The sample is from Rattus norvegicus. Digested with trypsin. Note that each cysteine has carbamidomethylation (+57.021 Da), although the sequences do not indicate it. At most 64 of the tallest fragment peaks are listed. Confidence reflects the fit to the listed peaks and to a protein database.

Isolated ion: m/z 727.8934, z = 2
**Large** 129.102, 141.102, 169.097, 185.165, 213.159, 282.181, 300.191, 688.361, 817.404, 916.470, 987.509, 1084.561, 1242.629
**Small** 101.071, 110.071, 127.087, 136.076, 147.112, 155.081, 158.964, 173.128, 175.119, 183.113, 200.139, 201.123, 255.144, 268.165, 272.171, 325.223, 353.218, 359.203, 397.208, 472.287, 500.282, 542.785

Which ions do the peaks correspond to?
141.10 = internal AP-CO, 169.10 = internal AP, 173.13 = internal LS-CO, 175.12 = y1, 183.11 = internal LS-H2O, 185.17 = a2, 201.12 = internal LS, 213.16 = b2, 255.14 = y2-NH3, 268.17 = internal PAV, 272.17 = y2, 282.18 = b3-H2O, 300.19 = b3, 353.22 = b4-H2O, 359.20 = y3, 397.21 = internal PAVE, 472.29 = y4, 542.79 = y10^2+, 688.36 = y6, 817.40 = y7, 916.47 = y8, 987.51 = y9, 1084.56 = y10, 1242.63 = y12

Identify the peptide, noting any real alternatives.
VLSAPAVESELSPR, probability 99%

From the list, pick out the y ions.
y1, y2, y3, y4, y6, y7, y8, y9, y10 and y12.

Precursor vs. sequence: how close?
Computed m/z 727.8961, giving -3.7 ppm error.